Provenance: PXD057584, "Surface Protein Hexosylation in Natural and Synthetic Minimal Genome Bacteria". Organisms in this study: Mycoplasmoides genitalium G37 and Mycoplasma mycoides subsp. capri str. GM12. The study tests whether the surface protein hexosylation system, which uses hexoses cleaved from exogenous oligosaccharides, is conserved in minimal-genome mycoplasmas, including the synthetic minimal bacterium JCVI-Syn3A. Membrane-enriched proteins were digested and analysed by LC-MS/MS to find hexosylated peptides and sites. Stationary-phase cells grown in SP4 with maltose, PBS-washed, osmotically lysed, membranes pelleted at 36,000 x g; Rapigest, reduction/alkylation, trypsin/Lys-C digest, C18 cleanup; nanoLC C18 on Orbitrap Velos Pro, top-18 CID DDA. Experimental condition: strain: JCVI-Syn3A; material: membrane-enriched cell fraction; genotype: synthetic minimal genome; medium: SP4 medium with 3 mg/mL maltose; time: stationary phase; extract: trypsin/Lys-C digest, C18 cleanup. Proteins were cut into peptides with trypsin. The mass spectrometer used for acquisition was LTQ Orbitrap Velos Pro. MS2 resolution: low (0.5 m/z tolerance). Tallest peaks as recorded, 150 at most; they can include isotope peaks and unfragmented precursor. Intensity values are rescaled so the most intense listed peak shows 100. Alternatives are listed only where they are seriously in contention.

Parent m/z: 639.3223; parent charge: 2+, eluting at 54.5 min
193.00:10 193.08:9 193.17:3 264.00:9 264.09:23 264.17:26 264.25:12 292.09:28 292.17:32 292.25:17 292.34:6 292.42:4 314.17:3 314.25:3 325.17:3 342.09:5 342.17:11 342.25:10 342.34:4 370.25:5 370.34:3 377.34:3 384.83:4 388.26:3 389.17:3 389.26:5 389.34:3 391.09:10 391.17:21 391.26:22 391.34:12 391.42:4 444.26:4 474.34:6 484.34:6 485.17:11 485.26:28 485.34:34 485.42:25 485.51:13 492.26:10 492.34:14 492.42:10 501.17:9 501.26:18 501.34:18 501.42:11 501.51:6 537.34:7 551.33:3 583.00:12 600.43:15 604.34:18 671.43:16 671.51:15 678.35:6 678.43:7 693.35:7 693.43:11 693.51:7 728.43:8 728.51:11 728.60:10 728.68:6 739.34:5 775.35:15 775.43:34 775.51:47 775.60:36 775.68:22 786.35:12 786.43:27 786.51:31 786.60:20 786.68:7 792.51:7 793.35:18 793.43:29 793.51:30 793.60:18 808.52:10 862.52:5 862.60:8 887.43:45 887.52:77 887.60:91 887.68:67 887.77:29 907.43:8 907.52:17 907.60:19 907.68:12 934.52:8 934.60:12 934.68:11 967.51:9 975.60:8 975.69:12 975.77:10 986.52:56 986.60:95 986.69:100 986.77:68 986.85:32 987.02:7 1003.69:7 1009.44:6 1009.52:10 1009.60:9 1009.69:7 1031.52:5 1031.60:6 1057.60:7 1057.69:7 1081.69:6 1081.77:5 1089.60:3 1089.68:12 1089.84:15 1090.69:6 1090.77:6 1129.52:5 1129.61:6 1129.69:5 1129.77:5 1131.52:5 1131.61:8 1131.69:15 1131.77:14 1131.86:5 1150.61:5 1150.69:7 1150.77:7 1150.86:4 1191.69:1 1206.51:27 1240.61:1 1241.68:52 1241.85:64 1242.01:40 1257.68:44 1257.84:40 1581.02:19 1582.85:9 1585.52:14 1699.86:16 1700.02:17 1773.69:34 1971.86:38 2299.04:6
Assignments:
388.26	y3 +LQK
485.34	y4 +P
600.43	y5 +D
671.43	y6 +A
786.51	y7 +D
887.60	y8 +T
444.26	y8^2
986.69	y9 +V
1057.69	y10 +A
292.17	b2 +[Carbamidomethyl]-YA
391.26	b3 +V
492.34	b4 +T
678.43	b6 +DA
793.51	b7 +D
1003.69	b9 +PL
1131.69	b10 +Q
370.25	y3-H2O
474.34	b4-H2O
775.51	b7-H2O
193.08	a1
264.17	a2
862.52	a8
975.60	a9
Peptide matches: {"[Carbamidomethyl]-YAVTDADPLQK": "35%"}